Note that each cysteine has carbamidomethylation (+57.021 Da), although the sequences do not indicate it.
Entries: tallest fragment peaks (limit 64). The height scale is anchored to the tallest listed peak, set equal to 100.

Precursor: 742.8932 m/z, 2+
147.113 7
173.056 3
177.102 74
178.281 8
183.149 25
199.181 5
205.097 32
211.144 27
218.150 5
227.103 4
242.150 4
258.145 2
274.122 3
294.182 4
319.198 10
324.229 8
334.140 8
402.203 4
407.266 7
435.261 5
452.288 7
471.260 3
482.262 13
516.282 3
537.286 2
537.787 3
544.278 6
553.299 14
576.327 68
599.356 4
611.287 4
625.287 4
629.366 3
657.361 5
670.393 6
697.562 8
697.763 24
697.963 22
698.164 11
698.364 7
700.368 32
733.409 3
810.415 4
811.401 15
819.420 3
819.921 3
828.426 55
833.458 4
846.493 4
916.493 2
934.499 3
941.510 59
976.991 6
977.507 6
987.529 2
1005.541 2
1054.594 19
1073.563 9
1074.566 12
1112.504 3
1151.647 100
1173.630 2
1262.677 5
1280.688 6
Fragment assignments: y1 +K = 147.113, y2 +A = 218.150, y3 +T = 319.198, y4 +Y = 482.262, y5 +A = 553.299, y6 +F = 700.368, y7 +Q = 828.426, y8 +I = 941.510, y8(2+) = 471.260, y9 +L = 1054.594, y10 +P = 1151.647, y10(2+) = 576.327, y11 +E = 1280.688, b2 +GF = 205.097, b3 +E = 334.140, b5 +PL = 544.278, b6 +I = 657.361, y7-18 = 810.415, y7-17 = 811.401, y11-18 = 1262.677, a2 = 177.102, a5 = 516.282, a6 = 629.366, PL-28 internal = 183.149, PL internal = 211.144, EP internal = 227.103, IQ internal = 242.150, PLI internal = 324.229, PLIQ internal = 452.288, PLIQF internal = 599.356, PLIQFA internal = 670.393
Best hit: GFEPLIQFAYTAK (prob. 0.99)
Elemental formula: C72H105N15O19; Monoisotopic mass: 1483.7711 Da; Error: +0.5 ppm; Matched intensity: 77%; Backbone bonds with an ion: 11 of 12; Observed mass: 1483.772 Da; Order taken from the database: G1-F2

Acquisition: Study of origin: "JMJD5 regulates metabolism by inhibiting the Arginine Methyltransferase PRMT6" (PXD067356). Organisms in this study: Homo sapiens and Mus musculus. Recorded for this sample: genotype: JMJD5 wild type. Enzyme: trypsin. Tandem mass spectra were obtained on Orbitrap Fusion Lumos by means of HCD fragmentation.